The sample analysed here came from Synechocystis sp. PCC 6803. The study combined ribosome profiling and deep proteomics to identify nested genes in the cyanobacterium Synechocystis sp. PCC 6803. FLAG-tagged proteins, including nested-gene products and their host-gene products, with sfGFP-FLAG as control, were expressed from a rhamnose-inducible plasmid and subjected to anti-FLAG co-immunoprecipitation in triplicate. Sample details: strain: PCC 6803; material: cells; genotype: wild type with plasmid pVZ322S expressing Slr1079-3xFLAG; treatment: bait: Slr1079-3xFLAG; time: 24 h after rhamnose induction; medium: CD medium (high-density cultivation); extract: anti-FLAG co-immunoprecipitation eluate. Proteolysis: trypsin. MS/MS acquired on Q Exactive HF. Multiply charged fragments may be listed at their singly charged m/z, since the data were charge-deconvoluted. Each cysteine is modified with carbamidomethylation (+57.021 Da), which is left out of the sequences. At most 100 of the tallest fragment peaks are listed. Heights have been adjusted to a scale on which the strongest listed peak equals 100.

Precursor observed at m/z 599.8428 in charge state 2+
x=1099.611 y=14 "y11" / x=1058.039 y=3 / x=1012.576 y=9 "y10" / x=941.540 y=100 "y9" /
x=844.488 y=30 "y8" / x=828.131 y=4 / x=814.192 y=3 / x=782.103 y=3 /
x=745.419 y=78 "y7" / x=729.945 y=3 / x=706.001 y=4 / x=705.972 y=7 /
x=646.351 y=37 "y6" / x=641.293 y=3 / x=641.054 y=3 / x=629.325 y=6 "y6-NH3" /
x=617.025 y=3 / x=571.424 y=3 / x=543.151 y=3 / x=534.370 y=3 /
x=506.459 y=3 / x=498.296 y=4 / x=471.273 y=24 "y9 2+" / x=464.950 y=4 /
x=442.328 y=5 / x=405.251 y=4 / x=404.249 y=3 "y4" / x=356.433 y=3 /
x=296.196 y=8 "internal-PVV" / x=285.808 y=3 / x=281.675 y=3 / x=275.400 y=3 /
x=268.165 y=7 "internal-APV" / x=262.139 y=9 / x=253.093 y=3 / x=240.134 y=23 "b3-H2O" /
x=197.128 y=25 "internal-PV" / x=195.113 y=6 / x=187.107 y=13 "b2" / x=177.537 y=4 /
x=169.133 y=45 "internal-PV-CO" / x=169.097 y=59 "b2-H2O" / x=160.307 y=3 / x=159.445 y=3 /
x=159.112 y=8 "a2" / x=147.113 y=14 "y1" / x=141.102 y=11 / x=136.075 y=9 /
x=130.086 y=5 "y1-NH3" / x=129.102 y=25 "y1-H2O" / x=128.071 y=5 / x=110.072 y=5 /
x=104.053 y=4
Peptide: VSAPVVNQSGIK - very strong, 99%
Modifications: none
Chemical formula: C52H91N15O17
Calculated mass: 1197.6717 Da
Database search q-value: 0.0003
Source protein: WD repeat-containing protein slr1409 (slr1409, P73594)
Taxon: Synechocystis sp.
Residues the ladder does not order: N7-Q8, S9-I11